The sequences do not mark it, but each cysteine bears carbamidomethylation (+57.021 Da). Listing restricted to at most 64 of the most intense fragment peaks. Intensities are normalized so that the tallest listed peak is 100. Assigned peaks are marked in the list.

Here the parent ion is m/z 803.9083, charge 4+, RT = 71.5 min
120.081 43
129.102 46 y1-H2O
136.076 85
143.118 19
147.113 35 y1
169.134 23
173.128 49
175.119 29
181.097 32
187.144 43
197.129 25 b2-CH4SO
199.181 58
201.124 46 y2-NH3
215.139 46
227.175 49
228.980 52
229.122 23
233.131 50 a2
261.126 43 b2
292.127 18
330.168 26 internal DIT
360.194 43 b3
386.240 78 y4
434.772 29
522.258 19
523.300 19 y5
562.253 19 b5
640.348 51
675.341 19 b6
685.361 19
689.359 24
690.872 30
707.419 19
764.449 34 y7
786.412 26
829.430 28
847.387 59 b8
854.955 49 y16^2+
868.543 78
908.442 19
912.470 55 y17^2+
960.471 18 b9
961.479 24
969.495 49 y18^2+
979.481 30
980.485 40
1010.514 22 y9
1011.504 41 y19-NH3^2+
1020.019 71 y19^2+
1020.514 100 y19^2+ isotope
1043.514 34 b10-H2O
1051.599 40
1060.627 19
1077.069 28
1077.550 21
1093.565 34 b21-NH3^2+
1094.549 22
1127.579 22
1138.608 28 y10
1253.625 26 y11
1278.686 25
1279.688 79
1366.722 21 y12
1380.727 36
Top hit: M(+15.99)LVDSLGDITITNDGATLLDKMDLQHPAAK
Chance of being right: 99%
Formula: C137H230N36O48S2
Monoisotopic mass: 3211.6105 Da
Share of listed intensity explained: 46%
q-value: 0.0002
Precursor neutral mass: 3211.604 Da
Order not fixed by the main ion series: M1-L2, D4-S5, G7-D8, T10-I11, G15-L18, M22-D23, L24-Q25, P27-A29

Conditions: The sample: organism: Metallosphaera javensis and Candidatus Micrarchaeota ARM-1; material: whole cells; treatment: co-culture with symbiont ARM-1. Digestion enzyme: trypsin. Spectra from Orbitrap Exploris 480, fragmentation method HCD.